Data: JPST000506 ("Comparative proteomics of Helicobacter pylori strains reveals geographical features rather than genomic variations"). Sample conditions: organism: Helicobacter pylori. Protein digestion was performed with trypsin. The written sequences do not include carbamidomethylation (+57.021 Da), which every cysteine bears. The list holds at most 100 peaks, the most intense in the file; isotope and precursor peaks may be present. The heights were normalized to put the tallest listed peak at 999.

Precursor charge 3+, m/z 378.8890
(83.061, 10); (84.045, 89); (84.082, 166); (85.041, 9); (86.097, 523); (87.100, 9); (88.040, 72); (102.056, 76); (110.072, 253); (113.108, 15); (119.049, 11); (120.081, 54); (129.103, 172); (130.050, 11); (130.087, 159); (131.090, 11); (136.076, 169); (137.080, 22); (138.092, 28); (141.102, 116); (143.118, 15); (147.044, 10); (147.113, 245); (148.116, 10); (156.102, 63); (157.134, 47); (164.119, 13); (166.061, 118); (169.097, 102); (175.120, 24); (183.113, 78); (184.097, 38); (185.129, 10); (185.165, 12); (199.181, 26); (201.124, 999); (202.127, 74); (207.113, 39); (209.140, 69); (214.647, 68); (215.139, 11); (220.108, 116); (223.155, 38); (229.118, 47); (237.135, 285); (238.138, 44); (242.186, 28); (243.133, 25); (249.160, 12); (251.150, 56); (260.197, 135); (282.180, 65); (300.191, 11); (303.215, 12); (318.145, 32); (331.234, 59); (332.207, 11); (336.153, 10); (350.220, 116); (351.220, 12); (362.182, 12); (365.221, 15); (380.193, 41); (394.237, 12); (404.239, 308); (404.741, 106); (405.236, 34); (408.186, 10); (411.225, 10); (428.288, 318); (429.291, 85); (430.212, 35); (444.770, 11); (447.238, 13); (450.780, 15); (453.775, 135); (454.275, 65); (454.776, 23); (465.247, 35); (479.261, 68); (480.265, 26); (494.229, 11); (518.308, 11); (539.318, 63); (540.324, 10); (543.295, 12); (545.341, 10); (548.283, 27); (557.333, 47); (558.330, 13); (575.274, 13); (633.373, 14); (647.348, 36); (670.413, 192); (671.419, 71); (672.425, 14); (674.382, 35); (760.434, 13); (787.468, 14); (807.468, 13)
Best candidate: DLVHIEPALK (confidence 99%)
Elemental formula: C52H87N13O15 | Calculated mass: 1133.6445 Da | Share of listed intensity explained: 82% | Bonds covered: 8 of 9 | Neutral mass: 1133.645 Da | Residues the ladder does not order: D1-L2
Fragment matches: 147.113 y1 | 260.197 y2 | 331.234 y3 | 428.288 y4 | 214.647 y4++ | 557.333 y5 | 670.413 y6 | 807.468 y7 | 404.239 y7++ | 453.775 y8++ | 229.118 b2 | 465.247 b4 | 129.103 y1-H2O | 130.087 y1-NH3 | 242.186 y2-H2O | 539.318 y5-H2O | 444.770 y8-H2O++ | 447.238 b4-H2O | 88.040 a1 | 201.124 a2 | 300.191 a3 | 141.102 internal PA-CO | 157.134 internal AL-CO | 169.097 internal PA | 185.129 internal AL | 209.140 internal VH-CO | 215.139 internal IE-CO | 223.155 internal HI-CO | 237.135 internal VH | 243.133 internal IE | 251.150 internal HI | 282.180 internal PAL | 350.220 internal LVH | 362.182 internal HIE-H2O | 380.193 internal HIE | 411.225 internal IEPA | 479.261 internal VHIE | 84.045 Imm-E-H2O | 84.082 Imm-K-NH3 | 86.097 Imm-L/I | 102.056 Imm-E | 110.072 Imm-H | 87.100 Imm-L/I iso1 | 131.090 y1-NH3 iso1 | 148.116 y1 iso1 | 202.127 a2 iso1 | 238.138 internal VH iso1 | 351.220 internal LVH iso1 | 404.741 y7++ iso1 | 429.291 y4 iso1 | 454.275 y8++ iso1 | 454.776 y8++ iso2 | 480.265 internal VHIE iso1 | 540.324 y5-H2O iso1 | 671.419 y6 iso1 | 672.425 y6 iso2